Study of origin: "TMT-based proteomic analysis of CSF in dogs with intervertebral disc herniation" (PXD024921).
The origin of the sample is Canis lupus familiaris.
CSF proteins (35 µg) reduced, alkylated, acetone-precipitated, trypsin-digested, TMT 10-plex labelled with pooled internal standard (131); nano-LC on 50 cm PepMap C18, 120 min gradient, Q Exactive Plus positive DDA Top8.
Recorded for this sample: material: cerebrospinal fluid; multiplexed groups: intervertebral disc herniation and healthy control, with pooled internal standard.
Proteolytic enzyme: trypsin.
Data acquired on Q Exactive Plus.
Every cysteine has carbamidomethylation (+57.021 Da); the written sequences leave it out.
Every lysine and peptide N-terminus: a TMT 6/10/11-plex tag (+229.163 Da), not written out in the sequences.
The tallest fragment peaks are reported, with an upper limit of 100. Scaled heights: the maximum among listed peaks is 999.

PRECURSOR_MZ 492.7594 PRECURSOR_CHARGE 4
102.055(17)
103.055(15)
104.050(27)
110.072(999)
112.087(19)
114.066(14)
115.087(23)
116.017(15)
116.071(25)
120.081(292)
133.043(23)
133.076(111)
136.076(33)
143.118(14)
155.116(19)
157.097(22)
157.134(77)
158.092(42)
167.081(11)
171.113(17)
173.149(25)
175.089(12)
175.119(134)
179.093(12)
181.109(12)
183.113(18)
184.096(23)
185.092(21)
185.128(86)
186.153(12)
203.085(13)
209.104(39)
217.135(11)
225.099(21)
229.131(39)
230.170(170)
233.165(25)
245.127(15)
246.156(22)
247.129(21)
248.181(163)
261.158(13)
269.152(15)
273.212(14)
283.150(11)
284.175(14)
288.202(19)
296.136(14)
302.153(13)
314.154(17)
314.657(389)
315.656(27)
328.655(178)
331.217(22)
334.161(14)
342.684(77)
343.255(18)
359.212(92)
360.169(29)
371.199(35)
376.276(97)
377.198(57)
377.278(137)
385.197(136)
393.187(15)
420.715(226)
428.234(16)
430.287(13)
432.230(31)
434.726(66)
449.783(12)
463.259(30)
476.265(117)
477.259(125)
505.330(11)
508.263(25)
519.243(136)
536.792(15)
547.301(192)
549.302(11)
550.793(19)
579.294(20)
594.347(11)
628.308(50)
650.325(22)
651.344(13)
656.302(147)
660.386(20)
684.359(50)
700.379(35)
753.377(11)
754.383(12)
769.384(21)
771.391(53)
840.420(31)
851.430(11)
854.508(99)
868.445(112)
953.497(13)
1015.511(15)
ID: ECHLALFPSHAVMAR (confidence 99%)
Mods: only the fixed ones; Share of listed intensity explained: 71%; Cleavages seen: 14 of 14; Precursor neutral mass: 1967.008 Da; Residues the ladder does not order: none
Explained peaks: 102.055: Imm-E, 110.072: Imm-H, 112.087: Imm-R-NH3, 120.081: Imm-F, 133.043: Imm-C(cam), 143.118: AV-CO internal, 157.097: PS-CO internal, 157.134: LA-CO internal, 158.092: y1-NH3, 167.081: PS-H2O internal, 171.113: AV internal, 175.089: MA-CO internal, 175.119: y1, 181.109: HA-CO internal, 185.092: PS internal, 185.128: LA internal, 203.085: MA internal, 209.104: HA internal, 217.135: FP-CO internal, 225.099: SH internal, 229.131: y2-NH3, 230.170: whole tag, 233.165: LF-CO internal, 245.127: FP internal, 246.156: y2, 261.158: LF internal, 296.136: SHA internal, 302.153: AVM internal, 328.655: b3(2+), 331.217: a1, 342.684: y6(2+), 359.212: b1, 360.169: y3-NH3, 377.198: y3, 385.197: b4(2+), 393.187: PSHA internal, 420.715: b5(2+), 434.726: y8(2+), 476.265: y4, 477.259: b6(2+), 508.263: y9(2+), 519.243: b2, 547.301: y5, 550.793: b7(2+), 628.308: a3, 656.302: b3, 684.359: y6, 753.377: y7-H2O, 769.384: b4, 771.391: y7, 840.420: b5, 868.445: y8, 953.497: b6, 1015.511: y9